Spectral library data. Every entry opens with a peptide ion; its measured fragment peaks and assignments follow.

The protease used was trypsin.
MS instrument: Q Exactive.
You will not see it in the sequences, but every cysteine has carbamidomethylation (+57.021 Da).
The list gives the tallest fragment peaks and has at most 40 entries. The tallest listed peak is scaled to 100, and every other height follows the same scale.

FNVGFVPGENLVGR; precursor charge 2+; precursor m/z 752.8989
```
x=120.082 y=21 = Imm-F
x=136.077 y=3
x=175.120 y=4 = y1
x=200.105 y=3
x=210.027 y=6
x=217.100 y=2
x=232.143 y=2 = y2
x=234.126 y=3 = a2
x=245.094 y=4 = b2-NH3
x=262.120 y=33 = b2
x=270.110 y=3
x=287.137 y=3
x=304.167 y=9 = internal VGF
x=361.189 y=5 = b3
x=373.188 y=3
x=379.211 y=5
x=398.172 y=3 = internal PGEN
x=401.184 y=6 = b4-NH3
x=418.211 y=7 = b4
x=421.234 y=5 = y8++
x=517.283 y=2
x=520.260 y=5
x=537.285 y=4 = a5
x=548.254 y=6 = b5-NH3
x=558.340 y=4 = y5
x=565.279 y=4 = b5
x=619.330 y=3
x=647.326 y=5 = b6-NH3
x=664.353 y=3 = b6
x=702.434 y=18
x=744.404 y=4 = y7
x=824.430 y=2 = y8-NH3
x=841.458 y=100 = y8
x=872.540 y=9
x=940.527 y=18 = y9
x=1001.585 y=6
x=1087.595 y=7 = y10
x=1088.613 y=15
x=1144.617 y=30 = y11
x=1243.693 y=7 = y12
```
Match probability: 0.98

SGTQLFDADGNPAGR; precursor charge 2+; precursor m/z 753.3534
```
x=120.081 y=10 = Imm-F
x=145.061 y=6 = b2
x=155.082 y=5
x=171.114 y=5
x=175.120 y=6 = y1
x=178.054 y=6
x=210.026 y=17
x=211.012 y=6
x=212.104 y=9 = internal NP
x=214.156 y=4
x=228.099 y=13 = b3-H2O
x=230.115 y=14 = internal TQ
x=232.142 y=8 = y2
x=244.167 y=5
x=245.126 y=12
x=246.110 y=8 = b3
x=263.138 y=5
x=269.127 y=4 = internal GNP
x=356.158 y=29 = b4-H2O
x=374.169 y=18 = b4
x=400.232 y=31 = y4
x=424.222 y=6
x=433.209 y=4
x=434.213 y=5
x=452.216 y=12
x=459.260 y=8 = a5
x=469.243 y=10 = b5-H2O
x=470.228 y=7 = b5-NH3
x=487.254 y=16 = b5
x=571.297 y=40 = y6
x=616.309 y=5 = b6-H2O
x=621.797 y=6 = y12-H2O++
x=686.324 y=21 = y7
x=757.362 y=39 = y8
x=872.390 y=65 = y9
x=901.526 y=5
x=902.522 y=6
x=972.558 y=7
x=1019.460 y=100 = y10
x=1132.545 y=43 = y11
```
Match probability: 0.99